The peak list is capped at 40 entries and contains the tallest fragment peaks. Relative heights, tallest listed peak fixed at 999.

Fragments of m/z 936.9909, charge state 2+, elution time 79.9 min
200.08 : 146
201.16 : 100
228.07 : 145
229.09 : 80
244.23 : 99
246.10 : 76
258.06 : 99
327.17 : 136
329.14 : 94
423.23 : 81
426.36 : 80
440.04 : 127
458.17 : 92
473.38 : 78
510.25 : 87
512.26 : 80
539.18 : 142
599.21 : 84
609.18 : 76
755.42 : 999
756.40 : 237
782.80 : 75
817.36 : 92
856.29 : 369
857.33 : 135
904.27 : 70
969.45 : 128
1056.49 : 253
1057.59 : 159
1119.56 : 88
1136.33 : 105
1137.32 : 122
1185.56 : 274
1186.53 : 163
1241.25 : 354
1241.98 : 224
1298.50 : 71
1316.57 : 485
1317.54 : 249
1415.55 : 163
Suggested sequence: SLGAEVMESLTPGQQVVK
Confidence in the match: 99%
PTMs: none; Elemental formula: C80H137N21O28S; Error: +0.5 ppm; Bond coverage: 11 of 17; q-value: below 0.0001; Protein: Signal recognition particle protein (ffh, D6GQ41); Species: Filifactor alocis; Order not shown by the fragments: S1-G3, P12-Q14, Q15-V16, V17-K18
Interpreted peaks: 246.10 [y2+]; 473.38 [y4+]; 755.42 [y7+]; 856.29 [y8+]; 969.45 [y9+]; 1056.49 [y10+]; 1185.56 [y11+]; 1316.57 [y12+]; 1415.55 [y13+]; 258.06 [b3+]; 329.14 [b4+]; 458.17 [b5+]; 817.36 [b8+]; 904.27 [b9+]; 228.07 [y2-H2O+]; 327.17 [y3-H2O+]; 1298.50 [y12-H2O+]; 440.04 [b5-H2O+]; 539.18 [b6-H2O+]; 756.40 [y7+ M+1]; 857.33 [y8+ M+1]; 1057.59 [y10+ M+1]; 1186.53 [y11+ M+1]; 1317.54 [y12+ M+1]

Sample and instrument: Source species: Filifactor alocis. Sample details: material: cells; medium: fastidious anaerobe agar; time: 3 days; extract: tryptic digest (PreOmics iST). The protease used was trypsin. Spectra were acquired by HCD fragmentation; the instrument was Orbitrap Fusion. Fragments were measured at unit resolution, so match them within 0.5 m/z.